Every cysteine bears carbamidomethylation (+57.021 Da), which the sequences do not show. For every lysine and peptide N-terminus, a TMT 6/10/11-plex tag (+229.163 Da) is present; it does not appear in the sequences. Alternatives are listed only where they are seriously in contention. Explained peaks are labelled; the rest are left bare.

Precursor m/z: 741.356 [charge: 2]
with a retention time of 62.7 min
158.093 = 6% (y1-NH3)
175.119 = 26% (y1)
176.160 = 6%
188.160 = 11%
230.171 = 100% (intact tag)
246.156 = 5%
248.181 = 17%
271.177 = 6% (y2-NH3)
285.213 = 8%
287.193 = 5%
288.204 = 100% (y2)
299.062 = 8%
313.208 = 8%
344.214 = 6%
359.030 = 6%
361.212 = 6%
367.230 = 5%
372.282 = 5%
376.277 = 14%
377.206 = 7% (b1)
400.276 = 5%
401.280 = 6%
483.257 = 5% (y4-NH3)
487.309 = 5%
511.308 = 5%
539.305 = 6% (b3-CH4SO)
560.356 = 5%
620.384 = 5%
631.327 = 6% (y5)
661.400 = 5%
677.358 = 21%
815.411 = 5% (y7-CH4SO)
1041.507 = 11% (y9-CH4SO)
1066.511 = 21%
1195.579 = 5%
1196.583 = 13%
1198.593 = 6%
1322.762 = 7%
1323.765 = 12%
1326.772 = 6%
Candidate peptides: {"M[+15.9949]PEM[+15.9949]TMPDIR": "80%", "M[+15.9949]PEMTM[+15.9949]PDIR": "5%"}
From protein: Periaxin (Prx, O55103)
Observed mass: 1480.697 Da

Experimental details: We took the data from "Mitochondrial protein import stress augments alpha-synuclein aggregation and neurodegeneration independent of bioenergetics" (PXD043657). The sample was prepared from Mus musculus. Experimental condition: material: spinal cord, Triton X-100 insoluble fraction; extract: 0.5% Triton X-100 insoluble fraction. The sample was digested using trypsin. The mass spectrometer used for acquisition was Orbitrap Fusion Lumos.